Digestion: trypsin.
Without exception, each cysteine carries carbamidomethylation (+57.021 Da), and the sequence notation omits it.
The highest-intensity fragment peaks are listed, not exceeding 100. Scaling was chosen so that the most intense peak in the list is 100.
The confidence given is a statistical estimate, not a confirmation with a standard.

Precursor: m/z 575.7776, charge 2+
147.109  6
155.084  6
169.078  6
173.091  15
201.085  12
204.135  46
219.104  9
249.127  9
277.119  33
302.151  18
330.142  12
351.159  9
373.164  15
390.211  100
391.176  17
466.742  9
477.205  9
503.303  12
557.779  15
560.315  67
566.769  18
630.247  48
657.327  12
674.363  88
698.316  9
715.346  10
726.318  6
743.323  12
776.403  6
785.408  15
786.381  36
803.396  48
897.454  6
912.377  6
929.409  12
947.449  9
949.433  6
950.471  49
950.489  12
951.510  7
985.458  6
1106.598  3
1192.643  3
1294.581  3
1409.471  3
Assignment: EAFENGLWGK - firm
Formula: C53H75N13O16; Theoretical neutral mass: 1149.5455 Da; Matched intensity: 79%; Backbone bonds with an ion: 8 of 9; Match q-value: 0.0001; Observed mass: 1149.541 Da; Residues the ladder does not order: E1-A2
Ion assignments: y3 390.211 | y6 674.363 | y5 560.315 | y8 950.471 | b6-H2O 630.247 | y7 803.396 | y2 204.135 | y7-NH3 786.381 | int. FE 277.119 | parent-H2O^2 566.769 | a2 173.091 | y7-H2O 785.408 | b3-H2O 330.142 | b7-H2O 743.323 | b2 201.085 | y4 503.303 | y6-NH3 657.327 | b8-H2O 929.409 | int. FE-CO 249.127 | b4 477.205 | b8 947.449 | y8-H2O^2 466.742 | y1 147.109